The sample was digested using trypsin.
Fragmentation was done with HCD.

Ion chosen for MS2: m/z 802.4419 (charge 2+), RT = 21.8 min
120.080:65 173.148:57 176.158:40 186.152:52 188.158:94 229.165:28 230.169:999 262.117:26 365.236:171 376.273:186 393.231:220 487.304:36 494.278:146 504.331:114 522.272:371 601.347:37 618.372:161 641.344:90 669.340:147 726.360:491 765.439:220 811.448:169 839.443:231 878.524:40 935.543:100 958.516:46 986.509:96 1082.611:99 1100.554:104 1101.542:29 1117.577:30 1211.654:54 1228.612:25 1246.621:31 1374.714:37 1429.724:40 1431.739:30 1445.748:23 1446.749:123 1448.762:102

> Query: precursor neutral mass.
It is 1602.869 Da, since (m/z − 1.00728) × 2 gives that value.

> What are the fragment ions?
376.273: y1 +K(tmt) | 504.331: y2 +Q | 618.372: y3 +N | 765.439: y4 +F | 878.524: y5 +I | 935.543: y6 +G | 1082.611: y7 +F | 1211.654: y8 +E | 393.231: b1 +(tmt)-Y | 522.272: b2 +E | 669.340: b3 +F | 726.360: b4 +G | 839.443: b5 +I | 986.509: b6 +F | 1100.554: b7 +N | 1228.612: b8 +Q | 487.304: y2-17 | 601.347: y3-17 | 365.236: a1 | 494.278: a2 | 641.344: a3 | 811.448: a5 | 958.516: a6 | 262.117: FN internal | 120.080: F immonium | 230.169: cleaved tag

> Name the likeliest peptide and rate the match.
  (tmt)-YEFGIFNQK(tmt), 99%

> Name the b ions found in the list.
b1, b2, b3, b4, b5, b6, b7 and b8.

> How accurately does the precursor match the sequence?
Theoretical m/z = 802.4479, thus error = -7.4 ppm.

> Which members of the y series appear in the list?
y1, y2, y3, y4, y5, y6, y7 and y8.